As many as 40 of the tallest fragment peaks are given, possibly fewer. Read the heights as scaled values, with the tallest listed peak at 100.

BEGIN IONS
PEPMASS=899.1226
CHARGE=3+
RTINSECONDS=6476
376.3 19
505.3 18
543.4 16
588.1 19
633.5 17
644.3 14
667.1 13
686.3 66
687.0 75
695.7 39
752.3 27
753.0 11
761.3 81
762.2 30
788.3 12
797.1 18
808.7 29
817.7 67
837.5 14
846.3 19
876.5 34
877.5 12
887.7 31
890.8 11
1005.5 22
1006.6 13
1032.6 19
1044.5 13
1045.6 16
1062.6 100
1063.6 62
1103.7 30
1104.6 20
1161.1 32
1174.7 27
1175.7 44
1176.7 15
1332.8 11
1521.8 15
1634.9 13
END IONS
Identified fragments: 376.3 -> y1 +K(+229.16), 505.3 -> y2 +E, 633.5 -> y3 +Q, 876.5 -> y5 +NE, 1005.5 -> y6 +E, 1062.6 -> y7 +G, 1175.7 -> y8 +I, 1521.8 -> y12, 797.1 -> y13^2 +A, 1103.7 -> b9, 1174.7 -> b10 +A, 1332.8 -> b12 +GT, 667.1 -> b12^2, 695.7 -> b13^2 +G, 817.7 -> b15^2 +MI, 1044.5 -> y7-H2O, 1045.6 -> y7-NH3, 686.3 -> b13-H2O^2, 808.7 -> b15-H2O^2, 761.3 -> y12^2 or b14^2, 846.3 -> b16^2 or y14^2, 877.5 -> y5 iso1, 1006.6 -> y6 iso1, 1063.6 -> y7 iso1, 1104.6 -> b9 iso1, 1176.7 -> y8 iso1
Possible identities: {"(+229.16)-VSIDGSESVAGTGMIGENEQEK(+229.16)": 0.99}
Mods: a TMT 6/10/11-plex tag on the N-terminus and a TMT 6/10/11-plex tag on K22; Formula: C106[13C]8H189N27[15N]2O43S; Theoretical neutral mass: 2694.3424 Da; Precursor error: +1.3 ppm; Explained intensity: 72%; Bonds covered: 11 of 21; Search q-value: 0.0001; Protein match: Zinc finger protein 143 (ZNF143, P52747); Residues: 191-212; Neutral mass: 2694.346 Da

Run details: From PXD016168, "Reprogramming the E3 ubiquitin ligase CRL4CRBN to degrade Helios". Sample: Homo sapiens. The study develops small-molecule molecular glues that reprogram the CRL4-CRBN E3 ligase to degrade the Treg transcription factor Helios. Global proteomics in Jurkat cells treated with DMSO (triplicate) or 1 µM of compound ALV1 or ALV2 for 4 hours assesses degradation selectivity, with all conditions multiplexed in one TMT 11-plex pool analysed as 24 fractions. The sample was digested using trypsin. Recorded with CID fragmentation (instrument: Orbitrap Fusion Lumos). MS2 resolution: low (0.5 m/z tolerance).